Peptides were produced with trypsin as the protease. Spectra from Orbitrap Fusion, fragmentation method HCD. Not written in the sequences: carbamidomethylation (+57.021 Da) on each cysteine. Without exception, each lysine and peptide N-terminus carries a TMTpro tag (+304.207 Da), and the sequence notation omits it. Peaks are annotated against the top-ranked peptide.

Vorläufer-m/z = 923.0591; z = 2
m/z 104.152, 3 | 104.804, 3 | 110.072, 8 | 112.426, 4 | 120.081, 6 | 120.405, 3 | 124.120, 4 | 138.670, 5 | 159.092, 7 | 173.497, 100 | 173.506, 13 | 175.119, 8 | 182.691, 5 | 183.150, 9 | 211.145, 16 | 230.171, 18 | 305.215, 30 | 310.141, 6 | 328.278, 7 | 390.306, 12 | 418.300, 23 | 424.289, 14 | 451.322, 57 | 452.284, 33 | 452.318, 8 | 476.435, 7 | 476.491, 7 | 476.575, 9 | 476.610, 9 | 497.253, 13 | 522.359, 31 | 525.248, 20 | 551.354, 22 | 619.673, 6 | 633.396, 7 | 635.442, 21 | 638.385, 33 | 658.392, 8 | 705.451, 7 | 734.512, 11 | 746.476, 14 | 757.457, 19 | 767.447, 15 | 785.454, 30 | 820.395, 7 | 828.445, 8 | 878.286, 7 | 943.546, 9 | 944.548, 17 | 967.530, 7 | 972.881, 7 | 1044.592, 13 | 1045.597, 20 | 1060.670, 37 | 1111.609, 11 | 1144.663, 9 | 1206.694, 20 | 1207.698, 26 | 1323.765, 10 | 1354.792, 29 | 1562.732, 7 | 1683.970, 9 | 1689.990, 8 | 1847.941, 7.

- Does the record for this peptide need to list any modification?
  No.

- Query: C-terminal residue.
  The residue is lysine (K).

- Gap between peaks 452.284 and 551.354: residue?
  The peaks are 99.070 apart, matching valine (V) with residue mass 99.068.

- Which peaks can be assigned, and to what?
  451.322: y1 +K, 522.359: y2 +A, 635.442: y3 +L, 734.512: y4 +V, 1060.670: y7 +PTQ, 452.284: b1 +F, 551.354: b2 +V, 638.385: b3 +S, 785.454: b4 +F, 1111.609: b7 +PTQ, 1323.765: b9 +VL, 767.447: b4-H2O, 424.289: a1, 757.457: a4, 120.081: immonium F, 305.215: tag ion

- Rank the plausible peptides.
  * FVSFPTQVLAK, confident, 99%

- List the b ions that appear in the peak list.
  b1, b2, b3, b4, b7 and b9.